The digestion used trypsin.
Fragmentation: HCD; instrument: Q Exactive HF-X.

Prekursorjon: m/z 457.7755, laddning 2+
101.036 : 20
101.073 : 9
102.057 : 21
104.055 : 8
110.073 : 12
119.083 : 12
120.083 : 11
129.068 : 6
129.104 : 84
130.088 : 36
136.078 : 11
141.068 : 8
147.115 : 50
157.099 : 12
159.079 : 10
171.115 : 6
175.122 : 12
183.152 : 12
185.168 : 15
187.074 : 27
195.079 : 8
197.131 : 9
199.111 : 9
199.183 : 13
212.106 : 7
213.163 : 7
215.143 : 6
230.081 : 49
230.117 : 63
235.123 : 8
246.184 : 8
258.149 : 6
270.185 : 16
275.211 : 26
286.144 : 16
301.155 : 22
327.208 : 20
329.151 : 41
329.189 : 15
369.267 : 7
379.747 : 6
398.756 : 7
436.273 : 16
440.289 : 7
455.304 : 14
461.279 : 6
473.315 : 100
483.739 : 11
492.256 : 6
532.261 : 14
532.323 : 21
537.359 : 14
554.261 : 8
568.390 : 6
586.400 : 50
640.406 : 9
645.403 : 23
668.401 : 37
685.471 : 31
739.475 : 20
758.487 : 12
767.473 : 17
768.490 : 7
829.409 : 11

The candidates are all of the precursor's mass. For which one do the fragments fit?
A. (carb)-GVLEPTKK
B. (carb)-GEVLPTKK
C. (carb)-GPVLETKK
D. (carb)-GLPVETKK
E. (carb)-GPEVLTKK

B, i.e. (carb)-GEVLPTKK.

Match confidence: probable, 90%
Fragment ions: 147.115 is y1 +K; 275.211 is y2 +K; 473.315 is y4 +PT; 586.400 is y5 +L; 685.471 is y6 +V; 101.036 is b1 +(carb)-G; 230.081 is b2 +E; 329.151 is b3 +V; 129.104 is y1-H2O; 130.088 is y1-NH3; 455.304 is y4-H2O; 568.390 is y5-H2O; 398.756 is y7-H2O^2; 301.155 is a3; 327.208 is internal PTK; 102.057 is immonium E